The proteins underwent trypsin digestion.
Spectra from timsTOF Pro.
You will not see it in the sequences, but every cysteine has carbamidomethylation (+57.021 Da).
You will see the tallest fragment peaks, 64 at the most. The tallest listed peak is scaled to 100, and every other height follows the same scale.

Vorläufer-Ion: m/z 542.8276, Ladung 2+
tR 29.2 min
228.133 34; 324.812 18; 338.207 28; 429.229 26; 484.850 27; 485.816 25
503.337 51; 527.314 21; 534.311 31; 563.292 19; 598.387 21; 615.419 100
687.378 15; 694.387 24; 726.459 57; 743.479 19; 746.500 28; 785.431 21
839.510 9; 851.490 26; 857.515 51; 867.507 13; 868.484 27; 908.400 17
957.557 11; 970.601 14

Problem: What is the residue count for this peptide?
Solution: 9 residues.

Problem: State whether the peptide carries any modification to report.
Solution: None to report.

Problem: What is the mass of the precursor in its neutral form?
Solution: A neutral mass of 1083.641 Da follows from (m/z − 1.00728) × 2.

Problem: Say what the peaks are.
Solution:
* 615.419 = y5
* 743.479 = y6
* 857.515 = y7
* 970.601 = y8
* 228.133 = b2
* 598.387 = y5-NH3
* 726.459 = y6-NH3
* 534.311 = precursor-NH3^2+

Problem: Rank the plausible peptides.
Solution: NLNQLLNKK
Assignment confidence: high

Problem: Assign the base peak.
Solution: The peak at m/z 615.419 is assigned to y5, which represents the last 5 residues (LLNKK), charge 1+.